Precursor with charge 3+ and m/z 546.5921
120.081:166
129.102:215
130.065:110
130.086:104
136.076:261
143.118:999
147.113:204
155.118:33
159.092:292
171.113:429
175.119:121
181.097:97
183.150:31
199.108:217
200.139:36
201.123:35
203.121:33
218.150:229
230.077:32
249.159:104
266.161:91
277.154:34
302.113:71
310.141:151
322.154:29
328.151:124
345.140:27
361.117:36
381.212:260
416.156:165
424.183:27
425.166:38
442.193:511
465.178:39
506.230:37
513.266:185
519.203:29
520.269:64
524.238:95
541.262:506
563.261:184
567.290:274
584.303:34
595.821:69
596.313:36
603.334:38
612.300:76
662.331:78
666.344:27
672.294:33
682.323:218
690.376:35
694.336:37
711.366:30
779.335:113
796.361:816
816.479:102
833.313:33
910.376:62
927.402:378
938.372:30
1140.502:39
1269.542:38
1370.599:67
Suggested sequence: GLPTENVMNDWYAK
Posterior probability: 99%
Chemical formula: C73H108N18O23S; Calculated monoisotopic mass: 1636.7555 Da; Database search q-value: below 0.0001; Measured neutral mass: 1636.754 Da
Labelled peaks:
m/z 129.102: y1-H2O
m/z 130.086: y1-NH3
m/z 136.076: Imm-Y
m/z 143.118: a2
m/z 147.113: y1
m/z 159.092: Imm-W
m/z 171.113: b2
m/z 181.097: internal PT-H2O
m/z 199.108: internal PT
m/z 200.139: y2-H2O
m/z 201.123: y2-NH3
m/z 218.150: y2
m/z 230.077: internal ND
m/z 302.113: internal DW
m/z 310.141: internal PTE-H2O
m/z 328.151: internal PTE
m/z 345.140: internal TEN
m/z 361.117: internal MND
m/z 381.212: y3
m/z 416.156: internal NDW
m/z 442.193: internal PTEN
m/z 465.178: internal DWY
m/z 541.262: internal PTENV
m/z 567.290: y4
m/z 584.303: a6
m/z 612.300: b6
m/z 682.323: y5
m/z 694.336: b7-NH3
m/z 711.366: b7
m/z 779.335: y6-NH3
m/z 796.361: y6
m/z 910.376: y7-NH3
m/z 927.402: y7
m/z 1140.502: y9
m/z 1269.542: y10
m/z 1370.599: y11

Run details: The analysed material came from Paracoccus denitrificans SD1. Experimental condition: material: cells. Protease for the digest: trypsin. Instrument and fragmentation method: Orbitrap Exploris 480, HCD.